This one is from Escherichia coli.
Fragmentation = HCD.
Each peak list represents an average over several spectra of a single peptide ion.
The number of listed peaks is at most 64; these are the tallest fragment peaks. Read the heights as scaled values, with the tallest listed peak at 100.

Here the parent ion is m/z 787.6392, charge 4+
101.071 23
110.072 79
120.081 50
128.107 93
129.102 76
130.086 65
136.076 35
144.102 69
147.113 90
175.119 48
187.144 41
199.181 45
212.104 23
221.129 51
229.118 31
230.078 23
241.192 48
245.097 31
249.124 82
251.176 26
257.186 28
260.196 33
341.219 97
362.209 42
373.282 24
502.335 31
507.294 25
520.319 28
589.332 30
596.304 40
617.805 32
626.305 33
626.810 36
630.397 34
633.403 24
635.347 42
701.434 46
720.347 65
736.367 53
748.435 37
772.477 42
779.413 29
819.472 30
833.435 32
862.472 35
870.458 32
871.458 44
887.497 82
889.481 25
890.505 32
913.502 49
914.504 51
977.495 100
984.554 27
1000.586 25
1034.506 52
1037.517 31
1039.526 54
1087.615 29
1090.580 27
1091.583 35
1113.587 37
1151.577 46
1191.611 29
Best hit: GRFDMIISNPPFHDGM[Oxidation]QTSLDAAQTLIR
Chance of being right: 90%
PTMs: oxidation on M16; Molecular formula: C136H215N39O43S2; Share of listed intensity explained: 24%; Backbone bonds with an ion: 11 of 27; Protein: Ribosomal RNA small subunit methyltransferase C (rsmC, P39406); Protein positions: 260-287; Order not fixed by the main ion series: G1-I6, S8-N9, P10-T18, T25-I27
Fragment annotation: 175.119 y1, 502.335 y4, 630.397 y5, 701.434 y6, 772.477 y7, 887.497 y8, 1000.586 y9, 1087.615 y10, 720.347 b6, 833.435 b7, 1034.506 b9, 870.458 y8-NH3, 101.071 immonium Q, 110.072 immonium H, 120.081 immonium F